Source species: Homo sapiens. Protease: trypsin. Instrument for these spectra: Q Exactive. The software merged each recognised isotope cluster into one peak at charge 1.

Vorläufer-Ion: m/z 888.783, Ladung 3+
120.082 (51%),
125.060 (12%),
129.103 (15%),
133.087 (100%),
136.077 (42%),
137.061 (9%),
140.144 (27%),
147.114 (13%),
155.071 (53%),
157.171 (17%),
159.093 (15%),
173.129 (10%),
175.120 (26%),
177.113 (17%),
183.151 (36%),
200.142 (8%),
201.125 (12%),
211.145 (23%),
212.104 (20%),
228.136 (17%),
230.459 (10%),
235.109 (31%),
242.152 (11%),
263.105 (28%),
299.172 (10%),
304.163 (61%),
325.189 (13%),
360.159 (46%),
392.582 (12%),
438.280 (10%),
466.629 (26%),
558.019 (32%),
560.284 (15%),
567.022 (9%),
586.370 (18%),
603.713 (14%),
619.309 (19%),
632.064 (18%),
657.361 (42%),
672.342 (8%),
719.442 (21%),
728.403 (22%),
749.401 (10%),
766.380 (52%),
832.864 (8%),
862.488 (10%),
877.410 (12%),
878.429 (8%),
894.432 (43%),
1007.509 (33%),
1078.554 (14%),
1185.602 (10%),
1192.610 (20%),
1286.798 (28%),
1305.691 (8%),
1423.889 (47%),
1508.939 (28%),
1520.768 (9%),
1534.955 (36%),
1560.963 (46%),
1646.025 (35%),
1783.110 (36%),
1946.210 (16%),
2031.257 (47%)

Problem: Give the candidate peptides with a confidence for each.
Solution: DFPIPSPNLYSQLNALQFTVDER (firm, 99%)

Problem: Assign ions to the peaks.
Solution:
| m/z | ion |
|---|---|
| 304.16 | y2 |
| 766.38 | y6 |
| 120.08 | F immonium |
| 360.16 | b3 |
| 894.43 | y7 |
| 136.08 | Y immonium |
| 1007.51 | y8 |
| 235.11 | a2 |
| 263.11 | b2 |
| 175.12 | y1 |
| 1192.61 | y10 |
| 619.31 | y5 |
| 1078.55 | y9 |
| 325.19 | internal-PNL |
| 877.41 | y7-NH3 |
| 299.17 | internal-LNA |
| 1520.77 | y13 |
| 672.34 | internal-PSPNLY |
| 1305.69 | y11 |

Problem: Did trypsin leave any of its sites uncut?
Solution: Count: 0.

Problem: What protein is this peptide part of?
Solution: Bridge-like lipid transfer protein family member 3B (BLTP3B, A0JNW5), residues 514 to 536.

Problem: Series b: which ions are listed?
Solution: b2 and b3.

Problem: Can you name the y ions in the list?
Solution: y1, y2, y5, y6, y7, y8, y9, y10, y11 and y13.